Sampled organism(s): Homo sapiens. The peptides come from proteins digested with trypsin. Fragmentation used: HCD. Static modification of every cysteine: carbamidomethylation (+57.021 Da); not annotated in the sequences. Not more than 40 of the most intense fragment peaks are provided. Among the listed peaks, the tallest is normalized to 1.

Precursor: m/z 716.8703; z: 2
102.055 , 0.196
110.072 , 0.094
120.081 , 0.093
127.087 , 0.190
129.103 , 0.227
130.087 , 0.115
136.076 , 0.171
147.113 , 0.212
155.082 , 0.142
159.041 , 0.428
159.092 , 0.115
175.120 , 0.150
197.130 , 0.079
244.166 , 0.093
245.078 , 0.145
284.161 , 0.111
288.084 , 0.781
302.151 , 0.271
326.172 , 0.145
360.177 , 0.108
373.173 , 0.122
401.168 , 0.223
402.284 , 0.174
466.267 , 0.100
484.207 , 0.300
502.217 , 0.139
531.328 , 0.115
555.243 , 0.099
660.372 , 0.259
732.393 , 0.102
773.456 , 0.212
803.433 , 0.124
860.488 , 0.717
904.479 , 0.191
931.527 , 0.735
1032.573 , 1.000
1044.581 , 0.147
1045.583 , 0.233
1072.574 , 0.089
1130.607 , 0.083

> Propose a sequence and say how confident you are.
(carb)-DELTASLEEVRK, 99%

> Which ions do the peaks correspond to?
{"y1": 147.11, "y3": 402.28, "y4": 531.33, "y5": 660.37, "y6": 773.46, "y7": 860.49, "y8": 931.53, "y8^2+": 466.27, "y9": 1032.57, "b1": 159.04, "b2": 288.08, "b3": 401.17, "b4": 502.22, "y1-18": 129.10, "y1-17": 130.09, "b4-18": 484.21, "b5-18": 555.24, "a3": 373.17, "imm(E)": 102.06}